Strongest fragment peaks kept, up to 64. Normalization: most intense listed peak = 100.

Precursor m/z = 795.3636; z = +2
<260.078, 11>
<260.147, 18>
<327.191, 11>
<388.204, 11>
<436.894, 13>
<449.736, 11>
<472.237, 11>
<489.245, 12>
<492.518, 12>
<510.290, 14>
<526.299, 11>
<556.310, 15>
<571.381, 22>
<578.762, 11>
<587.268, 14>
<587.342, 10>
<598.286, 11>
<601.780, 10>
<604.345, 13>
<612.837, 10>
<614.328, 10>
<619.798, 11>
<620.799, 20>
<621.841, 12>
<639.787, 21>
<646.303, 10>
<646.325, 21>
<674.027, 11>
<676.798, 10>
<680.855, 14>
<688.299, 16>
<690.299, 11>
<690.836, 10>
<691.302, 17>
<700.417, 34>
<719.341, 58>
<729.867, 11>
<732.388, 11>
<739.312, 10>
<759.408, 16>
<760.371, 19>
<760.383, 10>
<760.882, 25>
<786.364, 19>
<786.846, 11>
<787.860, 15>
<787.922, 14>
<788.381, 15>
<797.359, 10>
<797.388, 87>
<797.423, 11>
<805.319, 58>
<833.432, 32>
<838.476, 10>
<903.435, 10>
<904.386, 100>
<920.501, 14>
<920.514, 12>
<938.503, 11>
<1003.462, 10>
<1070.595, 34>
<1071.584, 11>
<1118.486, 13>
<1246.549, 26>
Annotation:
ion	m/z
y5	690.299
y6	805.319
y7	904.386
y8	1003.462
y9	1118.486
y10	1246.549
y11++	688.299
b4	472.237
b5	587.268
parent-H2O++	786.364
parent-NH3++	786.846
Top candidate: LTEQDVVDYC[Carbamidomethyl]YGK
How sure: firm, 99%
Next best: none close
Mods: carbamidomethylation on C10 | Molecular formula: C69H104N16O25S | Calculated monoisotopic mass: 1588.7079 Da | Mass error: +3.0 ppm | Cleavages seen: 7 of 12 | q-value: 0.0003 | Source protein: 4-hydroxybutyrate--CoA ligase 2 (NEF87_001966, A0ABY6HQH4) | Position in protein: 485-497 | Taxon: Candidatus Lokiarchaeum

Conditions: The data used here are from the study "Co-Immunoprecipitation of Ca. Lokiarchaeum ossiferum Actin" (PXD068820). The biological material was derived from Candidatus Lokiarchaeum ossiferum. Sample details: material: formaldehyde-crosslinked cell lysate; treatment: IgG beads (control); extract: immunoprecipitation, on-bead digest. Cleavage enzyme: trypsin. Which instrument? timsTOF HT.